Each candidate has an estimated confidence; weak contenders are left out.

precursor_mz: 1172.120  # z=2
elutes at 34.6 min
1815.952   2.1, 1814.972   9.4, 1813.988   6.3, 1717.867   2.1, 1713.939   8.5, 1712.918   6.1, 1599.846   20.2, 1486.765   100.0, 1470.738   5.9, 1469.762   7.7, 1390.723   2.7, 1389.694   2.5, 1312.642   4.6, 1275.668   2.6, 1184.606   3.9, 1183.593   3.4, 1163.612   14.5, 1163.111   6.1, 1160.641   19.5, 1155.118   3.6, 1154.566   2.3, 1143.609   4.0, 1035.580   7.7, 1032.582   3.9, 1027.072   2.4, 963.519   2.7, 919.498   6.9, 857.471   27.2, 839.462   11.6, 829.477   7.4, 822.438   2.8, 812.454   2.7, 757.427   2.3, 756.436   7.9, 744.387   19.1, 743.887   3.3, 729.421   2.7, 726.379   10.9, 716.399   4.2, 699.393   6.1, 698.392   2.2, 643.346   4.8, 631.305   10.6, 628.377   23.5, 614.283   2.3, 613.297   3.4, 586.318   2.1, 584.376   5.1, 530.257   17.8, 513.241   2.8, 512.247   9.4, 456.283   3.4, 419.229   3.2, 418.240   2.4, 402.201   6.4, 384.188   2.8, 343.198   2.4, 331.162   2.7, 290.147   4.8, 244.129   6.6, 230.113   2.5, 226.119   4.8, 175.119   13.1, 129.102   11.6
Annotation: y1 at 175.12, internal-QP at 226.12, internal-QT at 230.11, internal-DK at 244.13, y2 at 290.15, internal-SDK at 331.16, internal-QTL at 343.20, b4-H2O at 384.19, b4 at 402.20, y3 at 418.24, internal-QTLL at 456.28, b5-H2O at 512.25, b5 at 530.26, b6-H2O at 613.30, b6-NH3 at 614.28, y5 at 628.38, b6 at 631.31, b7-H2O at 726.38, y12^2+ at 743.89, b7 at 744.39, y6 at 756.44, a8 at 829.48, b8-H2O at 839.46, b8 at 857.47, y7 at 919.50, y8 at 1032.58, y9-NH3 at 1143.61, y9 at 1160.64, p-H2O^2+ at 1163.11, p-NH3^2+ at 1163.61, b11 at 1183.59, b11 iso1 at 1184.61, y10 at 1275.67, y12 at 1486.77, y13 at 1599.85, y14 at 1712.92, y15 at 1813.99
Peptide candidates: {"ASDKQTLLPNDQLYQPLKDR": "99%"}
Modifications: none; Formula: C102H167N29O34; Calculated mass: 2342.2230 Da; Intensity explained: 78%; Backbone bonds with an ion: 14 of 19; Observed mass: 2342.225 Da; Order not shown by the fragments: A1-K4, P9-N10, P16-L17

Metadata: Fragmentation by HCD. Sample: chemically synthesised peptides.